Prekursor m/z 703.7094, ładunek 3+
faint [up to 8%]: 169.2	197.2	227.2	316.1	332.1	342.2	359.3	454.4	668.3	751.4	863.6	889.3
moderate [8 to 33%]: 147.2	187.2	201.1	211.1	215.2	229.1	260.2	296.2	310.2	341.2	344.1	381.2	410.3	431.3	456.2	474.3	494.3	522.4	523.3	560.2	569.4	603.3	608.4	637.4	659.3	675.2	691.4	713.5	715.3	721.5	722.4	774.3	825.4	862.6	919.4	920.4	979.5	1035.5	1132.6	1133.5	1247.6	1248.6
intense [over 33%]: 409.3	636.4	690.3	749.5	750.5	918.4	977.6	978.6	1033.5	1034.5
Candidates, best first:
1. LPVVIGGLLDVDC(nem)SEDVIK (prob. 99%)
PTMs: N-ethylmaleimide on C13
Formula: C94H157N21O31S
Calculated monoisotopic mass: 2108.1075 Da
Matched intensity: 71%
Bonds covered: 16 of 18
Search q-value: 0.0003
Residues the ladder does not order: L1-P2
Fragment assignments:
- y1, 147.2
- b2, 211.1
- y2, 260.2
- b3, 310.2
- y3-H2O, 341.2
- y3, 359.3
- b4, 409.3
- b4 iso1, 410.3
- y4-H2O, 456.2
- y4, 474.3
- a5, 494.3
- b5, 522.4
- y5, 603.3
- a7, 608.4
- b7, 636.4
- b7 iso1, 637.4
- y6, 690.3
- y6 iso1, 691.4
- a8, 721.5
- b8, 749.5
- b8 iso1, 750.5
- b9, 862.6
- b9 iso1, 863.6
- y7, 918.4
- y7 iso1, 919.4
- b10, 977.6
- b10 iso1, 978.6
- y8, 1033.5
- y8 iso1, 1034.5
- y9, 1132.6
- y9 iso1, 1133.5
- y10, 1247.6
- y10 iso1, 1248.6

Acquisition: Species in the dataset: Homo sapiens and Mus musculus. The study asks whether disrupting selenocysteine metabolism upstream of GPX4 drives oxidative cell death, measuring protein S-cysteinylation. PSTK-knockout human HT-1080 cells and Txnrd1-knockout mouse Pfa1 cells were treated with or without buthionine sulfoximine to deplete glutathione, in the presence of liproxstatin-1, and cysteinylated, NEM-capped and unmodified cysteines were quantified in the same run. Sample details: extract: in-gel tryptic digest. The enzyme used for digestion was trypsin. The spectra come from Orbitrap Fusion Lumos, and fragmentation was by HCD. Fragment m/z values are accurate only to about 0.5.